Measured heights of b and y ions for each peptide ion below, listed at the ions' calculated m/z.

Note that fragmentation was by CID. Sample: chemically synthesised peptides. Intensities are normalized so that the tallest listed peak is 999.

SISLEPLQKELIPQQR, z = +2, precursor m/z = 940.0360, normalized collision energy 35
288.1554 10 b3
431.2361 10 y3
528.2889 999 y4
530.2820 30 b5
570.3302 10 y9^2+
627.3348 20 b6
641.3729 160 y5
675.3986 519 y11^2+
676.3952 50 b12^2+
740.4189 60 b7
754.4570 170 y6
796.4620 80 y13^2+
839.9780 290 y14^2+
868.4775 50 b8
883.4996 280 y7
896.5200 20 y15^2+
996.5724 20 b9
1011.5945 210 y8
1125.6150 70 b10
1139.6531 90 y9
1238.6991 130 b11
1252.7372 30 y10
1349.7899 619 y11
1351.7832 559 b12
1448.8359 50 b13
1478.8325 60 y12
1576.8945 40 b14
1704.9530 40 b15

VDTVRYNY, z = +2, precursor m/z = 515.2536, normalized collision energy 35
182.0812 370 y1
215.1026 519 b2
296.1241 100 y2
316.1503 150 b3
357.6821 30 y5^2+
408.2060 230 y6^2+
415.2187 230 b4
424.7167 330 b7^2+
459.1874 180 y3
465.7194 20 y7^2+
571.3198 280 b5
615.2885 490 y4
714.3569 280 y5
734.3832 220 b6
815.4046 999 y6
848.4261 679 b7
930.4316 130 y7

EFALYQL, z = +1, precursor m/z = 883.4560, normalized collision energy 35
260.1605 20 y2
277.1183 20 b2
348.1554 60 b3
423.2238 260 y3
461.2395 110 b4
536.3079 100 y4
607.3450 150 y5
624.3028 729 b5
752.3614 999 b6
754.4134 10 y6

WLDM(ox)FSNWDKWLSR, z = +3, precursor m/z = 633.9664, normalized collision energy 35
262.1510 20 y2
300.1707 40 b2
345.2083 30 y5^2+
375.2350 30 y3
402.7218 20 y6^2+
495.7614 20 y7^2+
552.7829 30 y8^2+
561.3143 60 y4
562.2330 20 b4
596.2989 70 y9^2+
670.2924 100 b10^2+
689.4093 20 y5
743.3508 130 y11^2+
800.8643 999 y12^2+
857.4063 230 y13^2+

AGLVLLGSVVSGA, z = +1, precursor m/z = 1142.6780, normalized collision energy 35
341.2183 24 b4
454.3024 47 b5
567.3865 118 b6
576.2988 59 y7
624.4079 153 b7
689.3828 106 y8
711.4399 165 b8
802.4669 47 y9
810.5084 576 b9
901.5353 24 y10
909.5768 999 b10
996.6088 470 b11
1014.6194 24 y11
1053.6302 306 b12
1071.6409 24 y12

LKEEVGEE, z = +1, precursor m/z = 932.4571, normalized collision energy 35
334.1245 10 y3
371.2289 40 b3
433.1929 60 y4
500.2715 150 b4
562.2355 60 y5
599.3399 559 b5
656.3614 180 b6
691.2781 90 y6
785.4039 999 b7
819.3730 70 y7

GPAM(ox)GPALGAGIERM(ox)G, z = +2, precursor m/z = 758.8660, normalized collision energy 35
373.1540 120 b4
379.1758 90 y3
430.1755 140 b5
460.2369 10 y9^2+
495.7555 10 y10^2+
508.2184 240 y4
527.2283 30 b6
544.2819 80 y11^2+
572.7926 150 y12^2+
598.2654 110 b7
621.3025 150 y5
646.3103 60 y13^2+
647.8323 310 b14^2+
678.3239 370 y6
681.8289 50 y14^2+
711.3494 360 b8
721.3500 340 b15^2+
730.3552 110 y15^2+
749.3610 240 y7
768.3709 20 b9
806.3825 999 y8
839.4080 110 b10
896.4294 40 b11
919.4666 340 y9
990.5037 60 y10
1009.5135 140 b12
1087.5564 829 y11
1138.5562 90 b13
1144.5779 749 y12
1294.6572 40 b14

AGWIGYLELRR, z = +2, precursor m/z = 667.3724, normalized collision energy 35
315.1452 782 b3
331.2201 43 y2
343.7190 65 y5^2+
425.2507 87 y6^2+
428.2292 152 b4
444.3041 586 y3
453.7614 217 y7^2+
485.2507 130 b5
510.3035 391 y8^2+
573.3467 174 y4
580.3166 43 b10^2+
603.3431 500 y9^2+
631.8538 239 y10^2+
648.3140 261 b6
686.4308 174 y5
761.3981 87 b7
849.4941 109 y6
890.4407 999 b8
906.5156 456 y7
1003.5247 326 b9
1019.5997 87 y8
1159.6259 825 b10
1205.6790 22 y9

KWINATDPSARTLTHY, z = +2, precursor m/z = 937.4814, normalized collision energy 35
319.1401 30 y2
420.1878 20 y3
428.2656 20 b3
613.3456 30 b5
634.3195 10 y5
714.3933 30 b6
723.8522 20 y13^2+
727.8912 20 b13^2+
778.4150 10 b14^2+
780.3943 70 y14^2+
790.4206 30 y6
829.4203 629 b7
846.9445 350 b15^2+
861.4577 10 y7
873.4339 180 y15^2+
1045.5425 999 y9
1160.5695 60 y10
1240.6433 10 b11
1261.6172 70 y11
1332.6543 30 y12
1446.6971 60 y13
1454.7750 40 b13
1555.8228 30 b14
1559.7812 30 y14

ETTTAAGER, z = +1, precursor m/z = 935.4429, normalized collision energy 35
304.1616 10 y2
361.1830 50 y3
432.2201 80 y4
433.1929 20 b4
503.2572 100 y5
504.2300 20 b5
575.2672 20 b6
604.3049 70 y6
632.2886 10 b7
705.3526 100 y7
761.3312 30 b8
806.4003 999 y8

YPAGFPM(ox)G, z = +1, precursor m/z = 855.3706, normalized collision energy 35
261.1234 20 b2
320.1275 919 y3
332.1605 20 b3
389.1819 20 b4
467.1959 90 y4
524.2173 60 y5
536.2504 999 b5
595.2545 70 y6
633.3031 70 b6
692.3073 140 y7
780.3385 130 b7

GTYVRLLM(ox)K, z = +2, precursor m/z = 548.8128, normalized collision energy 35
294.1482 300 y2
388.2466 100 y6^2+
469.7782 599 y7^2+
475.7600 100 b8^2+
520.3163 300 y4
577.3093 200 b5
676.4174 300 y5
690.3933 200 b6
775.4858 300 y6
803.4774 999 b7
938.5492 200 y7
950.5128 599 b8

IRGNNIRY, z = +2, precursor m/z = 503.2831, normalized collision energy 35
182.0812 87 y1
270.1924 228 b2
278.1535 65 b5^2+
327.2139 22 b3
334.6956 22 b6^2+
338.1823 98 y2
368.6905 11 y6^2+
412.7461 869 b7^2+
441.2568 76 b4
446.7410 130 y7^2+
451.2664 98 y3
555.2997 489 b5
565.3093 65 y4
668.3839 489 b6
679.3522 76 y5
736.3737 999 y6
824.4849 33 b7